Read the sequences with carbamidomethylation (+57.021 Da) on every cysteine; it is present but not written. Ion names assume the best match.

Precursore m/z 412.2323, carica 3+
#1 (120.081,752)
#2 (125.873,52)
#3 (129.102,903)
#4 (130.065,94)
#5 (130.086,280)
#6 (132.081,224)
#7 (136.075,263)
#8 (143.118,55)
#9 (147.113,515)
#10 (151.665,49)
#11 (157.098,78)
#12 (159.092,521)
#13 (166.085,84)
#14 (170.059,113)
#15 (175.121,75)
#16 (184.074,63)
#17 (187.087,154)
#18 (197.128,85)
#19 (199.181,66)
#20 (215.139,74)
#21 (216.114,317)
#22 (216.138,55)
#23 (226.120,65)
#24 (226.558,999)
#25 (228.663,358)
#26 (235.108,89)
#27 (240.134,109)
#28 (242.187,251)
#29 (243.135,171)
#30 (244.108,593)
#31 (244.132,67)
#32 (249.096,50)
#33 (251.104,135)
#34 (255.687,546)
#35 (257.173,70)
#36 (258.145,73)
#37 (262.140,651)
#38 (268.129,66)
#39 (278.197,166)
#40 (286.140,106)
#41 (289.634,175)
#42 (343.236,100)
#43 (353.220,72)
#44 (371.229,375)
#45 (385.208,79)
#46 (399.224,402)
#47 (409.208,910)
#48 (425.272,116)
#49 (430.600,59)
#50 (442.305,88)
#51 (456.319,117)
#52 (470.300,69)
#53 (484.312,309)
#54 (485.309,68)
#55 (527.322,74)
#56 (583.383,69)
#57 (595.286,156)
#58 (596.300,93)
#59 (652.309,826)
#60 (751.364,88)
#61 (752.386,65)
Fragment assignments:
147.113,y1
262.140,y2
409.208,y3
595.286,y4
652.309,y5
242.187,b2
371.229,b3
484.312,b4
583.383,b5
129.102,y1-H2O
130.086,y1-NH3
244.132,y2-H2O
289.634,y4-NH3++
353.220,b3-H2O
343.236,a3
456.319,a4
157.098,internal VG
215.139,internal EI-CO
216.114,internal GW-CO
240.134,internal KE-H2O
243.135,internal EI
244.108,internal GW
258.145,internal KE
399.224,internal EIVG
470.300,internal KEIV
120.081,F immonium
159.092,W immonium
First choice: LKEIVGWFDK (confidence 0.99)
Mods: none; Theoretical neutral mass: 1233.6758 Da; Precursor mass error: -0.6 ppm; Intensity explained: 65%; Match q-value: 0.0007; Protein match: S9 family peptidase (CBS1_05300, A0ABX5QRZ7); Location: 653-662; Residues the ladder does not order: L1-K2

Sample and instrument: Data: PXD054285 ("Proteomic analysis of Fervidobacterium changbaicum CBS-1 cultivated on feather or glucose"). The sample derives from Fervidobacterium changbaicum. Digest: trypsin. Instrument | Orbitrap Exploris 480.